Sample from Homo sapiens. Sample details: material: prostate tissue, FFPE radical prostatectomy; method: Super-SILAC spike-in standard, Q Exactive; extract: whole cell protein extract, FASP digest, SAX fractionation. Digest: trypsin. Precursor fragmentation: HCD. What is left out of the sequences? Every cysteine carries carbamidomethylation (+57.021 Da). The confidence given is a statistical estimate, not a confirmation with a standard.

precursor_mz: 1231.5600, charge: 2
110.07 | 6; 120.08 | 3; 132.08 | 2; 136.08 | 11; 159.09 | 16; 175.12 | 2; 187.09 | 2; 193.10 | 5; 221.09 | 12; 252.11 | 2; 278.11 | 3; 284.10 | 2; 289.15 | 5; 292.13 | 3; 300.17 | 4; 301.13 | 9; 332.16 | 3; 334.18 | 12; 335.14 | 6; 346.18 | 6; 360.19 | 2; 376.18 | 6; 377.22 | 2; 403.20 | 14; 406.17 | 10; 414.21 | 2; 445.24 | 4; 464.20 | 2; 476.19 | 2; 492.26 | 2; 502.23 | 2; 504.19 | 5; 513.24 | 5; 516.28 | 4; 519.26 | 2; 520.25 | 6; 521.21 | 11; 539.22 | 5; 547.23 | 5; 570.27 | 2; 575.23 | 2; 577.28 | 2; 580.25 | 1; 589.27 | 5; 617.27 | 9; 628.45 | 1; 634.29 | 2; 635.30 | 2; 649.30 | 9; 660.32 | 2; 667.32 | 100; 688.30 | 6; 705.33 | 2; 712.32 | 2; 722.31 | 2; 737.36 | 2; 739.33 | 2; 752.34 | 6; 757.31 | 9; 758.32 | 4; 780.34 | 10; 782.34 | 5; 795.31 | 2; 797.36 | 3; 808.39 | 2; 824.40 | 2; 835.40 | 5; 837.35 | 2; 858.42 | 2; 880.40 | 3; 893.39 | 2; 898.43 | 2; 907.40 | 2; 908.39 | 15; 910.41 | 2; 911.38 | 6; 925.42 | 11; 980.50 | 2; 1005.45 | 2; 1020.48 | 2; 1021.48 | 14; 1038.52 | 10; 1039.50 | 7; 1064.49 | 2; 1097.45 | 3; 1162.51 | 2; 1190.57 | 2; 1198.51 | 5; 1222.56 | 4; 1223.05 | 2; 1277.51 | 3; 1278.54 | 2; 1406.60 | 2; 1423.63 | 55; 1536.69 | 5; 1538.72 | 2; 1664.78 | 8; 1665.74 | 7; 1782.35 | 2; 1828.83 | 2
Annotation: 376.18 = y(3) +NDK, 513.24 = y(4) +H, 570.27 = y(5) +G, 667.32 = y(6) +P, 782.34 = y(7) +D, 911.38 = y(8) +E, 1097.45 = y(9) +W, 1198.51 = y(10) +T, 1423.63 = y(12) +PQ, 712.32 = y(12)²⁺, 1536.69 = y(13) +I, 1664.78 = y(15) +GA, 1064.49 = y(18)²⁺ +WNY, 221.09 = b(2) +GY, 334.18 = b(3) +I, 520.25 = b(4) +W, 634.29 = b(5) +N, 797.36 = b(6) +Y, 925.42 = b(8) +GA, 1038.52 = b(9) +I, 649.30 = y(6)-H2O, 893.39 = y(8)-H2O, 1406.60 = y(12)-NH3, 617.27 = b(5)-NH3, 780.34 = b(6)-NH3, 837.35 = b(7)-NH3, 907.40 = b(8)-H2O, 908.39 = b(8)-NH3, 1020.48 = b(9)-H2O, 1021.48 = b(9)-NH3, 193.10 = a(2), 492.26 = a(4), 1222.56 = precursor-NH3²⁺, 252.11 = int HN, 278.11 = int NY, 300.17 = int IW, 301.13 = int WN, 335.14 = int NYG, 406.17 = int NYGA, 414.21 = int IWN, 464.20 = int WNY, 521.21 = int WNYG, 577.28 = int YIWN, 110.07 = immonium H, 136.08 = immonium Y, 159.09 = immonium W, 635.30 = b(5) iso1
Match: GYIWNYGAIPQTWEDPGHNDK via the M+1 peak (0.90)
Matched intensity: 71%
Cleavages seen: 15 of 20
From protein: Inorganic pyrophosphatase (PPA1, Q15181)
Residues: 89-109
Taxon: Homo sapiens
Measured neutral mass: 2461.105 Da (M+1 peak)